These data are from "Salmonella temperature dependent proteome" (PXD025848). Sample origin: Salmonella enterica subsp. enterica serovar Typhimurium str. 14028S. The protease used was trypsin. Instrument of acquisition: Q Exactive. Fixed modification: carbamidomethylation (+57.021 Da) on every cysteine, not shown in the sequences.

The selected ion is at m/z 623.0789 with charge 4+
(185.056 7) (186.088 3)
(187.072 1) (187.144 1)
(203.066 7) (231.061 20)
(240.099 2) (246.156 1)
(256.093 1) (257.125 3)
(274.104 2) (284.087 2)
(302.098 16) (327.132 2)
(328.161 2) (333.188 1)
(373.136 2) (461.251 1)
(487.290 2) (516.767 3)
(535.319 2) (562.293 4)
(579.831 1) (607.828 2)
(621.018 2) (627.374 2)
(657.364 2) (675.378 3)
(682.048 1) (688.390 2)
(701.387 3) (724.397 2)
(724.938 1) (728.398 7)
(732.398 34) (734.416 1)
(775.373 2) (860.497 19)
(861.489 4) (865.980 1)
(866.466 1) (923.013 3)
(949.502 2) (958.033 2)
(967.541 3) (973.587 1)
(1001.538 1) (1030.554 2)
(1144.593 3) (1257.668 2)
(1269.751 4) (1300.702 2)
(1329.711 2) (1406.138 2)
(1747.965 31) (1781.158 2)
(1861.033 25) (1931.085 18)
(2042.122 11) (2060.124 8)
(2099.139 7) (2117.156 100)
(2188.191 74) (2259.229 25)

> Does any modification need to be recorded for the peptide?
No modifications to list.

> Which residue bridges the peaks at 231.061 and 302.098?
Gap of 71.037 observed, consistent with residue mass 71.037 for alanine (A).

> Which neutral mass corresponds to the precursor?
Mass (neutral) 2488.286 Da, computed as (m/z − 1.00728) × 4.

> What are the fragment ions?
y3 +ASR (333.19) | y4 +Q (461.25) | y5 +T (562.29) | y6 +L (675.38) | y7 +G (732.40) | y8 +K (860.50) | y9 +I (973.59) | y9²⁺ (487.29) | y11²⁺ +AN (579.83) | y16 (1747.97) | y17 +I (1861.03) | y17³⁺ (621.02) | y19 +QA (2060.12) | y20 +G (2117.16) | y21 +A (2188.19) | y22 +A (2259.23) | b2 +DD (231.06) | b3 +A (302.10) | b4 +A (373.14) | y6-H2O (657.36) | y16-NH3²⁺ (865.98) | y18-NH3²⁺ (958.03) | y19-H2O (2042.12) | y20-H2O (2099.14) | b3-H2O (284.09) | a2 (203.07) | a3 (274.10) | GQ internal (186.09) | DA internal (187.07) | AGQ internal (257.13) | AAGQ internal (328.16)

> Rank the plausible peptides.
DDAAGQAIANRFTANIKGLTQASR
Match confidence: 99%

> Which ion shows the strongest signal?
The signal at m/z 2117.156 corresponds to y20, namely the last 20 residues (GQAIANRFTANIKGLTQASR), charge 1+.

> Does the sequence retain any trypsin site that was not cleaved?
2, located after R11 and K17.